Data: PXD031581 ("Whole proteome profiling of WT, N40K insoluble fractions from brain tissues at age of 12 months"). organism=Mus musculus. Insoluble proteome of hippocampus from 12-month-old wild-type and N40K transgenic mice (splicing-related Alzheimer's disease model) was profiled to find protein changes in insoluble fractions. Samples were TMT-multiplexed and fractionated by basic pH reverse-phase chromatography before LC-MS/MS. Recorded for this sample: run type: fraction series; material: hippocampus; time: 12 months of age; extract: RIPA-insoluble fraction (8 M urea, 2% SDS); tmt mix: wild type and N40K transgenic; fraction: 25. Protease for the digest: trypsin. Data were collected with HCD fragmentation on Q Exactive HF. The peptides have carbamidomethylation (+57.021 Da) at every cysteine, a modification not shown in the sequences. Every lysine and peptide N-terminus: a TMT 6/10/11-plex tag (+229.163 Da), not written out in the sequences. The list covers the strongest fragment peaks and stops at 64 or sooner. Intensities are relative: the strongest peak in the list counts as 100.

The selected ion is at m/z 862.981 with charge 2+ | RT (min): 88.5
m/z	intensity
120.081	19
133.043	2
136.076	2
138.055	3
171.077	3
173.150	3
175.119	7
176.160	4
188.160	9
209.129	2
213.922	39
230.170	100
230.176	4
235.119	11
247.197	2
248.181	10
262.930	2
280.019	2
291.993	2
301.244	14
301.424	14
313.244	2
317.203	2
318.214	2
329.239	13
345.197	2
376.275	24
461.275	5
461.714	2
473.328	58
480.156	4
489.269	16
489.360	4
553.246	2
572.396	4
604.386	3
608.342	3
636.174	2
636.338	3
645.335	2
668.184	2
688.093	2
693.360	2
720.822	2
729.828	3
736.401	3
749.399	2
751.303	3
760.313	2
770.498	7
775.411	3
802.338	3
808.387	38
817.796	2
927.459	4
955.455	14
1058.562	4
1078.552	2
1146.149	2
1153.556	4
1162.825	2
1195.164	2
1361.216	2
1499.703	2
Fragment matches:
m/z 376.275: y1+ +K
m/z 473.328: y2+ +P
m/z 572.396: y3+ +V
m/z 770.498: y5+ +PT
m/z 329.239: b1+ +V
m/z 489.269: b2+ +C
m/z 636.338: b3+ +F
m/z 693.360: b4+ +G
m/z 808.387: b5+ +D
m/z 955.455: b6+ +F
m/z 1153.556: b8+ +PT
m/z 301.244: a1+
m/z 461.275: a2+
m/z 608.342: a3+
m/z 927.459: a6+
m/z 480.156: internal CFGD
m/z 120.081: immonium F
m/z 133.043: immonium C(cam)
m/z 230.170: intact tag
Putative peptide: VCFGDFPTVPK (0.99)
Mods: only the fixed ones
Elemental formula: C75[13C]8H127N15[15N]2O20S
Matched intensity: 64%
Backbone bonds with an ion: 9 of 10
Protein match: Zinc phosphodiesterase ELAC protein 2 (Elac2, Q80Y81)
Species: Mus musculus
Order not fixed by the main ion series: P7-T8